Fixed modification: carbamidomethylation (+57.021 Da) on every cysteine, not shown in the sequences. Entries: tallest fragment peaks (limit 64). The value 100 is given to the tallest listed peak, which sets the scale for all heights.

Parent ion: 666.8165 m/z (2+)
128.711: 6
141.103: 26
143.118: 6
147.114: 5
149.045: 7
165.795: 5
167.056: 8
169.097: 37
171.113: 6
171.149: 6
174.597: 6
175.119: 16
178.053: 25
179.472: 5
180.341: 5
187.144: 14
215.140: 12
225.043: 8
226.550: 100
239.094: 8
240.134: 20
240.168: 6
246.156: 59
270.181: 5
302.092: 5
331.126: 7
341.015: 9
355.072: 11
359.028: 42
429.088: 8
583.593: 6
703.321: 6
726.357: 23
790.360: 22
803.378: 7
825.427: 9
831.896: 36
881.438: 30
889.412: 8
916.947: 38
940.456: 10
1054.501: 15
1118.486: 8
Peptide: LTNDVSYM[Oxidation]FAR - almost certain, 99%
Modified residues: oxidation on M8; Calculated mass: 1331.6180 Da; Share of listed intensity explained: 30%; Order not shown by the fragments: L1-T2, N3-D4, Y7-F9
Assignments: 175.119 (y1), 187.144 (a2), 215.140 (b2), 246.156 (y2), 331.126 (int TND), 703.321 (y5), 726.357 (y6-CH4SO), 790.360 (y6), 825.427 (y7-CH4SO), 889.412 (y7), 940.456 (y8-CH4SO), 1054.501 (y9-CH4SO), 1118.486 (y9)

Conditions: The sample derives from Fomitopsis pinicola. Digested with trypsin. The instrument was Orbitrap Exploris 480.